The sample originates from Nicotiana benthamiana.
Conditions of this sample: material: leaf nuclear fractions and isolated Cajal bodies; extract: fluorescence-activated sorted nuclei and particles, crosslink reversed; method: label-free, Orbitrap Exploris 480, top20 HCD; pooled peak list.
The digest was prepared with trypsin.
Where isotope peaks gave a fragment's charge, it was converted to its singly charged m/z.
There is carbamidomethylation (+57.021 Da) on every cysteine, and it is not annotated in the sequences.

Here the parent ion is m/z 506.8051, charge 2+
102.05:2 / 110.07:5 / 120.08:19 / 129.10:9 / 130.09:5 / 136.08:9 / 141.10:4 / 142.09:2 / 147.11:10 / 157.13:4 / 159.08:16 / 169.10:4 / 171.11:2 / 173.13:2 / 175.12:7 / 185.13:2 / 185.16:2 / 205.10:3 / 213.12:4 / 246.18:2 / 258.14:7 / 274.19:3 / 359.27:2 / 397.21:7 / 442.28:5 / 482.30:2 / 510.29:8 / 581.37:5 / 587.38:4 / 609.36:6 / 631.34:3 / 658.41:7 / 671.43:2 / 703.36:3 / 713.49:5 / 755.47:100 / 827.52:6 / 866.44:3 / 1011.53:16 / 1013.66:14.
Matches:
1. TGVPALDLVK | 0.99
Modified residues: none | Calculated mass: 1011.5964 Da | Bonds covered: 7 of 9 | Neutral mass: 1011.596 Da | Order not shown by the fragments: T1-G2, L6-D7
Peak labels: 755.47 y7, 159.08 b2, 147.11 y1, 129.10 y1-18, 510.29 internal PALDL, 658.41 y6, 258.14 b3, 397.21 internal PALD, 609.36 internal PALDLV, 130.09 y1-17, 587.38 y5, 157.13 internal AL-28, 169.10 internal PA, 141.10 internal PA-28, 359.27 y3, 185.13 internal AL, 246.18 y2